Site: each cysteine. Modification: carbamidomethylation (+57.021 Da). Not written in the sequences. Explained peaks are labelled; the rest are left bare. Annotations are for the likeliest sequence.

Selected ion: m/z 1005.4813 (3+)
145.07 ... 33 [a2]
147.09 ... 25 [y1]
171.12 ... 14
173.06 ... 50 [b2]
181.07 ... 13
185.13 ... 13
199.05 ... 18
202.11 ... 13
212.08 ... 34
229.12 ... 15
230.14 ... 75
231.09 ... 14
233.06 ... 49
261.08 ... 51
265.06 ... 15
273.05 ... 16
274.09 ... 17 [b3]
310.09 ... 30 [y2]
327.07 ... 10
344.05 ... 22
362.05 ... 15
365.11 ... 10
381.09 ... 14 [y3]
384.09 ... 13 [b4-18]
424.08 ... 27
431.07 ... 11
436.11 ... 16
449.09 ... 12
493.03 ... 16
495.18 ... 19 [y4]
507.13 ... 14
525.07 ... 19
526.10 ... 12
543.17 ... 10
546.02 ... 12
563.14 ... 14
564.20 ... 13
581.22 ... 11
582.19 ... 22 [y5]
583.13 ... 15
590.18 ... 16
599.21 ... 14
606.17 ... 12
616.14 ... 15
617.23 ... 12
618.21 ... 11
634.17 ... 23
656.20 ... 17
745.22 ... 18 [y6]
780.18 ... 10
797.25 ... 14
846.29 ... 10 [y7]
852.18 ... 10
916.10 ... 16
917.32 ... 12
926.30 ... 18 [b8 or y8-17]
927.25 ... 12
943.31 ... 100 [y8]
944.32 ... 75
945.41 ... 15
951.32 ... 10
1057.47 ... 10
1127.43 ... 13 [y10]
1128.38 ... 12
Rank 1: TATKPYYTM(ox)EDVNNDKAIPTYSNAYK
Conf.: near certain
Molecular formula: C133H200N32O46S; Cleavages seen: 11 of 25; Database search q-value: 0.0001; Source protein: Conserved structural protein (ORF84, F1D1A6); Location: 37-62; Precursor neutral mass: 3013.422 Da

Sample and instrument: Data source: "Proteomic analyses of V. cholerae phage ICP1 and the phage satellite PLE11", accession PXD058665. Organisms in this study: Vibrio cholerae O1 biovar El Tor str. N16961 and Vibrio phage ICP1_2006_E. Recorded for this sample: strain: ICP1_2006_Dha_E deltaCRISPR deltacas2-3; material: purified ICP1 virions; genotype: PLE-negative host; treatment: infection with ICP1_2006_Dha_E deltaCRISPR deltacas2-3 at MOI 2.5. The protease here was trypsin. Mass spectrometer: Orbitrap Fusion Lumos. Fragmentation method: HCD. Fragments were measured at unit resolution, so match them within 0.5 m/z.